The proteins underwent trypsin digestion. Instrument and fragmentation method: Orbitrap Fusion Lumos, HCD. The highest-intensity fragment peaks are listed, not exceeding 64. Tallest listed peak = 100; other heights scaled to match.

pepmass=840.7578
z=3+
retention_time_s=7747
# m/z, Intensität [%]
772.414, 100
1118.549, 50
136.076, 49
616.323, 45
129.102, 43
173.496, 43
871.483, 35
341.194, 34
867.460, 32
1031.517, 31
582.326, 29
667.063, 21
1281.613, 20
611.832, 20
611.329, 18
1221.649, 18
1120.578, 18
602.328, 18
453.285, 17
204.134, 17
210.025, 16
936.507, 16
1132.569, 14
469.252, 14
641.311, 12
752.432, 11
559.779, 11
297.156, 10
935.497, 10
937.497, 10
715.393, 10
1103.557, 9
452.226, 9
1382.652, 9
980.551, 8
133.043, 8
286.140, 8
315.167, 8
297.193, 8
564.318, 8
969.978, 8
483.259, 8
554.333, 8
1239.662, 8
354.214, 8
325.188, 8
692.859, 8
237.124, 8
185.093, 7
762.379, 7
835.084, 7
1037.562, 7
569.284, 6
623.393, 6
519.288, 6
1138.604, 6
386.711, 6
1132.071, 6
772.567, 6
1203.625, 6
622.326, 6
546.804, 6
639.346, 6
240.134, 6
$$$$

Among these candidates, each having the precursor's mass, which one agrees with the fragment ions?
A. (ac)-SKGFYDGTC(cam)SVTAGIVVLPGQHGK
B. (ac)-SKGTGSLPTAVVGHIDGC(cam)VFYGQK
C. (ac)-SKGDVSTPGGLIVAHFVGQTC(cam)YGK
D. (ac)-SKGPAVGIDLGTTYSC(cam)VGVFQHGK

D, i.e. (ac)-SKGPAVGIDLGTTYSC(cam)VGVFQHGK. Series b and y, matched ions: 6 for A, 4 for B, 4 for C and 28 for D.

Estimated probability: 99%
Labelled peaks: y2 +GK 204.134, y3 +H 341.194, y4 +Q 469.252, y5 +F 616.323, y6 +V 715.393, y7 +G 772.414, y7^2 386.711, y8 +V 871.483, y9 +C(cam) 1031.517, y10 +S 1118.549, y10^2 559.779, y11 +Y 1281.613, y11^2 641.311, y12 +T 1382.652, y18^2 969.978, y21^2 +PAV 1103.557, y22^2 +G 1132.071, b3 +(ac)-SKG 315.167, b5 +PA 483.259, b6 +V 582.326, b7 +G 639.346, b8 +I 752.432, b9 +D 867.460, b10 +L 980.551, b11 +G 1037.562, b11^2 519.288, b12 +T 1138.604, b13 +T 1239.662, y1-H2O 129.102, y4-NH3 452.226, b2-H2O 240.134, b3-H2O 297.156, b6-H2O 564.318, b7-NH3 622.326, b13-H2O 1221.649, b13-H2O^2 611.329, b14-H2O^2 692.859, a6 554.333, precursor-NH3^3 835.084, int. GID 286.140, int. GPAV 325.188, int. KGPA 354.214, Imm-C(cam) 133.043, Imm-Y 136.076, b13-H2O^2+i 611.832, y22^2+i 1132.569